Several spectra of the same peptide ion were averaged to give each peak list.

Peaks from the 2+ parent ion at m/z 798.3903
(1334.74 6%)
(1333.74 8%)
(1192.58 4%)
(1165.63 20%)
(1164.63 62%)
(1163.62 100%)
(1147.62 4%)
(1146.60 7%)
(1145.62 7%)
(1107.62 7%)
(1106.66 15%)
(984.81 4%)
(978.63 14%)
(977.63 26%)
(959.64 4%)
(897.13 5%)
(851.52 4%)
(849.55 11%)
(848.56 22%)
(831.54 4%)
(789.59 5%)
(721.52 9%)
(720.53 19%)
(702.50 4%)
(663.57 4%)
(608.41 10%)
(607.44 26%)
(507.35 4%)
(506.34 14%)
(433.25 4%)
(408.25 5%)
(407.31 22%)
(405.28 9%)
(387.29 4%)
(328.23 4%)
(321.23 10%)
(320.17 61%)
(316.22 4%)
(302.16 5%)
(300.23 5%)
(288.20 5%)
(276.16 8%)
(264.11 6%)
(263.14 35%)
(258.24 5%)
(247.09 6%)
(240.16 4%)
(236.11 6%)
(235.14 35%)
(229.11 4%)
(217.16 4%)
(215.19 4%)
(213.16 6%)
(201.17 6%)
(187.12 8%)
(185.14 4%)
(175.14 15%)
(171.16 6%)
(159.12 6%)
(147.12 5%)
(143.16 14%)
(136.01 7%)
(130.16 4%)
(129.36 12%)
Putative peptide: DFGIGEEQLTVMTR [0.99]
Modified residues: none | Share of listed intensity explained: 76% | Backbone bonds with an ion: 12 of 13 | Order not fixed by the main ion series: D1-F2
Assigned peaks:
175.14: y(1)
276.16: y(2)
407.31: y(3)
506.34: y(4)
607.44: y(5)
720.53: y(6)
848.56: y(7)
977.63: y(8)
1106.66: y(9)
1163.62: y(10)
1333.74: y(12)
263.14: b(2)
320.17: b(3)
433.25: b(4)
258.24: y(2)-18
702.50: y(6)-18
831.54: y(7)-17
959.64: y(8)-18
1145.62: y(10)-18
1146.60: y(10)-17
302.16: b(3)-18
235.14: a(2)
405.28: a(4)
789.59: parent-18^2
408.25: y(3) 13C
507.35: y(4) 13C
608.41: y(5) 13C
721.52: y(6) 13C
849.55: y(7) 13C
978.63: y(8) 13C
1107.62: y(9) 13C
1147.62: y(10)-17 13C
1164.63: y(10) 13C
1334.74: y(12) 13C

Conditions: This sample is of Zea mays origin. Dissociation method: HCD. Fragment tolerance: 0.5 m/z.